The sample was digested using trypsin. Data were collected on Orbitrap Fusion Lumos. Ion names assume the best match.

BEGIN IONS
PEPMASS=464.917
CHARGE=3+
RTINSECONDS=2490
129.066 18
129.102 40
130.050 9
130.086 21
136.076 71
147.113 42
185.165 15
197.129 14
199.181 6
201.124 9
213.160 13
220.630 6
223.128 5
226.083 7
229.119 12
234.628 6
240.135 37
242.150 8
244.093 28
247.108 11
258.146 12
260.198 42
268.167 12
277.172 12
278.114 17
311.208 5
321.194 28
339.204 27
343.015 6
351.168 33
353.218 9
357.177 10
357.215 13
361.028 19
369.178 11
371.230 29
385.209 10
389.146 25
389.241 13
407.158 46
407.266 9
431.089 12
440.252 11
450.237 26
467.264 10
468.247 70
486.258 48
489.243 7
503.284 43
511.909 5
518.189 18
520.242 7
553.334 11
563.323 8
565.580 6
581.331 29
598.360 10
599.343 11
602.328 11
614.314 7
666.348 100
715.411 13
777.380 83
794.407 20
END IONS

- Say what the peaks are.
  - y1, 147.113
- y2, 260.198
- y3, 389.241
- y4, 503.284
- y5, 666.348
- y6, 794.407
- b2, 258.146
- b3, 357.215
- b4, 486.258
- b5, 599.343
- y1-H2O, 129.102
- y1-NH3, 130.086
- y3-H2O, 371.230
- y6-NH3, 777.380
- b2-H2O, 240.135
- b3-H2O, 339.204
- b4-H2O, 468.247
- b4-H2O++, 234.628
- b5-H2O, 581.331
- internal-VE-CO, 201.124
- internal-NE-H2O, 226.083
- internal-VE, 229.119
- internal-IQ, 242.150
- internal-NE, 244.093
- internal-YN, 278.114
- internal-NEI, 357.177
- internal-YNE-H2O, 389.146
- internal-YNE, 407.158
- internal-YNEI, 520.242
- imm. Y, 136.076

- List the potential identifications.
  EKVEIQYNEIK
Confidence in the match: almost certain
Next best: none close

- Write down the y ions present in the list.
  y1, y2, y3, y4, y5 and y6.

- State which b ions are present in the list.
  b2, b3, b4 and b5.